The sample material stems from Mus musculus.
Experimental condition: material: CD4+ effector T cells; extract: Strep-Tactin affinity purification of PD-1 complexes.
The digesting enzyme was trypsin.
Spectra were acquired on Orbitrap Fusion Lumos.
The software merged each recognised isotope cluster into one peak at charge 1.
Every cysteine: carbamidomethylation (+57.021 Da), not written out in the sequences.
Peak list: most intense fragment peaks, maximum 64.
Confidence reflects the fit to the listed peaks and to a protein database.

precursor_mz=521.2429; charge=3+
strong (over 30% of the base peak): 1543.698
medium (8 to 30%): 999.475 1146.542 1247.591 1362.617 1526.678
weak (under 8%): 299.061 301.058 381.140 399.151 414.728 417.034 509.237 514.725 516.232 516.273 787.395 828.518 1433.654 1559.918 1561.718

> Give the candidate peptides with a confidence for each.
QADTFPDRDHFGR
Match confidence: confident

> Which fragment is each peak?
y8 = 999.475, y11 = 1362.617, y9 = 1146.542, y10 = 1247.591, y12 = 1433.654, b4-NH3 = 399.151, precursor = 1561.718, y6 = 787.395, b9-H2O²⁺ = 514.725

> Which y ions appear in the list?
y6, y8, y9, y10, y11 and y12.

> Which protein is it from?
Methylcrotonoyl-CoA carboxylase beta chain, mitochondrial (Mccc2, Q3ULD5), residues 181 to 193.